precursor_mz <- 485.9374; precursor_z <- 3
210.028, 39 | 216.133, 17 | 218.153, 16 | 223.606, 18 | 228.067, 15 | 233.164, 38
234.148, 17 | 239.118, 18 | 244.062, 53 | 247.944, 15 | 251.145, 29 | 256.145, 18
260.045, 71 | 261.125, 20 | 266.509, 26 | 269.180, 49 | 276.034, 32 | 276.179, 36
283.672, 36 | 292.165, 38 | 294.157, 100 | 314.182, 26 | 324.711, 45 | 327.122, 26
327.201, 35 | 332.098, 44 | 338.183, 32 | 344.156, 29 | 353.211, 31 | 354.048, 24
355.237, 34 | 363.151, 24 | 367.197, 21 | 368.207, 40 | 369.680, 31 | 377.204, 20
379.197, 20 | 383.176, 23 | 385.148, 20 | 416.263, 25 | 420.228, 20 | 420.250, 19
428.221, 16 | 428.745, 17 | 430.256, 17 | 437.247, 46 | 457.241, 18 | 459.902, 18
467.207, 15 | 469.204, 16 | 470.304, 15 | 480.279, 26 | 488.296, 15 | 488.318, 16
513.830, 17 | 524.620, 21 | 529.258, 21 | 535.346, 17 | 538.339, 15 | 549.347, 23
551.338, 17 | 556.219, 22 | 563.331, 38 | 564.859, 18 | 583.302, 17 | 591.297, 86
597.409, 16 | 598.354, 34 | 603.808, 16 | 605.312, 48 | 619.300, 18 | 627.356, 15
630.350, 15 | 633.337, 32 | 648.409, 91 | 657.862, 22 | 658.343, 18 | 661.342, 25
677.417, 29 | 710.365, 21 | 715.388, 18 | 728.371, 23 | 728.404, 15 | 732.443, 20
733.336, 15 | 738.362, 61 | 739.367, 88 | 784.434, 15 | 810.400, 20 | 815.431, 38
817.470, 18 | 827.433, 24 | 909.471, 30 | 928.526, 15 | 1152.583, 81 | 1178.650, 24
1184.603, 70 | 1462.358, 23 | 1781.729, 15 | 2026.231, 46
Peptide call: SLHVLVTTDLMAR [fairly high]
PTMs: none | Formula: C63H110N18O19S | Calculated monoisotopic mass: 1454.7915 Da | Precursor error: -0.8 ppm | Share of listed intensity explained: 10% | Cleavages seen: 4 of 12 | Protein's organism: Saccharomyces cerevisiae
Fragment matches: y5-H2O 2+ (294.157), b3 (338.183), y3 (377.204), b4 (437.247), y5 (605.312), prec 2+ (728.404), b7-H2O (732.443)

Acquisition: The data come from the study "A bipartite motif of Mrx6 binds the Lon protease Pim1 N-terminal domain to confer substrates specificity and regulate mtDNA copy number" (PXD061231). The specimen is from Saccharomyces cerevisiae. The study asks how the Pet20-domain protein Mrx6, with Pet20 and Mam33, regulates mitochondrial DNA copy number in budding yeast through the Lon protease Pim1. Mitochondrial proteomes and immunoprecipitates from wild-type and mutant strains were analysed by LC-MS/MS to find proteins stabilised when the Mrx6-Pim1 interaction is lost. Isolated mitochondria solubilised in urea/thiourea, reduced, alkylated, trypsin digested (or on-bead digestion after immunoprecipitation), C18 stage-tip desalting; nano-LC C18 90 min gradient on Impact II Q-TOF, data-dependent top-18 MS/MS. Experimental condition: material: mitochondria. Digestion: trypsin. Spectrometer: impact II. Processing: isotope clusters collapsed and converted to charge 1; other peaks left as measured.